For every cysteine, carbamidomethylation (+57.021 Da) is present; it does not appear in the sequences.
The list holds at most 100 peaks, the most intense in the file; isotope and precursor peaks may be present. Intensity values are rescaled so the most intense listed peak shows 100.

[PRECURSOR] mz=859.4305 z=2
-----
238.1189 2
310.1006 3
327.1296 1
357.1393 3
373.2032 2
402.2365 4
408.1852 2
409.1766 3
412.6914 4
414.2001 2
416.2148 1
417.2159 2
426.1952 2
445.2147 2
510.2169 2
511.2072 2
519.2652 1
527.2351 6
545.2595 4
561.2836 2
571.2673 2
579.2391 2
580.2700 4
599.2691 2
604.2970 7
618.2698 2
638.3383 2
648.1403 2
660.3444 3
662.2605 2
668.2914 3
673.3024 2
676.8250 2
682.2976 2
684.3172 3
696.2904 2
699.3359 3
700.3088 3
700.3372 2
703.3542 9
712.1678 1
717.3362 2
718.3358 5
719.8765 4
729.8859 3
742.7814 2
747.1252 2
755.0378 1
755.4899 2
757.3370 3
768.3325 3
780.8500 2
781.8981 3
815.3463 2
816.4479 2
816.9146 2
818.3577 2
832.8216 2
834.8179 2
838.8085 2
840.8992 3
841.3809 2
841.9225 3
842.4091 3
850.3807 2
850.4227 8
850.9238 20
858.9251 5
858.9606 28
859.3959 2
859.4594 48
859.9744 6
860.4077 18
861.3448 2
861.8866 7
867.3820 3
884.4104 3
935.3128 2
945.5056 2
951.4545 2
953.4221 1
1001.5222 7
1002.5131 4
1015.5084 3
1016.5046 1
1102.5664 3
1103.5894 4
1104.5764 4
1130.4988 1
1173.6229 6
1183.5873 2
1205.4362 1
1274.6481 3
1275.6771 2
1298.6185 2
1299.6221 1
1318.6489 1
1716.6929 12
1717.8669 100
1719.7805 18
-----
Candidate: QDTVTATGQIVSDPASK (99%)
Mods: none
Chemical formula: C71H120N20O29
Monoisotopic mass: 1716.8530 Da
Bonds covered: 8 of 16
From protein: Outer membrane autotransporter barrel domain protein (Amuc_0687, B2UPY9)
Precursor neutral mass: 1716.846 Da
Cleavage: one end was not made by the enzyme
Stretches of unproven order: Q1-V4, G8-Q9, S12-D13, P14-K17
Interpreted peaks: 402.24 y4; 604.30 y6 +SD; 703.35 y7 +V; 816.45 y8 +I; 1001.52 y10 +GQ; 1102.57 y11 +T; 1173.62 y12 +A; 1274.65 y13 +T; 545.26 b5; 717.34 b7 +AT; 1015.51 b10 +GQI; 327.13 b3-H2O; 426.20 b4-H2O; 599.27 b6-NH3; 699.34 b7-H2O; 700.31 b7-NH3; 757.34 b8-NH3; 884.41 b9-H2O; 1183.59 b12-H2O; 1298.62 b13-H2O; 850.42 precursor-H2O++; 850.92 precursor-NH3++; 1717.87 precursor; 700.34 b7-H2O 13C; 1016.50 b10 13C; 1299.62 b13-H2O 13C

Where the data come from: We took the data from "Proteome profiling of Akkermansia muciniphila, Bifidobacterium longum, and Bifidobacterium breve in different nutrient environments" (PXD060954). Sample from Akkermansia muciniphila ATCC BAA-835. Conditions of this sample: strain: ATCC BAA-835; treatment: monoculture; medium: BHI base medium; material: cell pellet; time: 24 h. The digesting enzyme was trypsin. Spectra were acquired on timsTOF Pro.